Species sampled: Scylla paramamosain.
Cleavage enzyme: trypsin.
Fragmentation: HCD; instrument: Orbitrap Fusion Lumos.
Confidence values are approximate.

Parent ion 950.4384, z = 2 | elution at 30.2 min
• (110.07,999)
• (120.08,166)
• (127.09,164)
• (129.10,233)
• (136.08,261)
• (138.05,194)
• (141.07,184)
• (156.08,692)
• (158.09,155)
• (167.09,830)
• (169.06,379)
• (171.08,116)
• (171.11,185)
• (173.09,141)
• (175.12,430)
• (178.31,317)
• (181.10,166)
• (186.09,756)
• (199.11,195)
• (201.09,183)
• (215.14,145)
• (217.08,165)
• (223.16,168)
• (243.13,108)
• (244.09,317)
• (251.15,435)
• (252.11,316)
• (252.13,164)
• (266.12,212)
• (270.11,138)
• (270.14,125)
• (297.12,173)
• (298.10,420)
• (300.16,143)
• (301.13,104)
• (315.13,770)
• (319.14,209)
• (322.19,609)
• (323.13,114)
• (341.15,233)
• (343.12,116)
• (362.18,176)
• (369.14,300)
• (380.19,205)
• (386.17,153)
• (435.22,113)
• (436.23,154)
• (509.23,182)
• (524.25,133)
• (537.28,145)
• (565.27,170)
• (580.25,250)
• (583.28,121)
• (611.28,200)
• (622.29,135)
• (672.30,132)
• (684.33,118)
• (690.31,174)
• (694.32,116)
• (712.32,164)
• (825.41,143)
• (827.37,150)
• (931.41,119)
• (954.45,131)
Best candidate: ANEALTSGSELHLEEYH
Certainty: leaning
Precursor neutral mass: 1898.862 Da
Assigned peaks: 110.07: immonium H, 136.08: immonium Y, 156.08: y1+, 158.09: a2+, 169.06: b2-NH3+, 186.09: b2+, 297.12: b3-H2O+, 298.10: b3-NH3+, 301.13: y2-H2O+, 315.13: b3+, 319.14: y2+, 362.18: int. ELH-H2O, 369.14: b4-NH3+, 380.19: int. ELH, 386.17: b4+, 509.23: int. HLEE, 672.30: y5-H2O+, 690.31: y5+, 827.37: y6+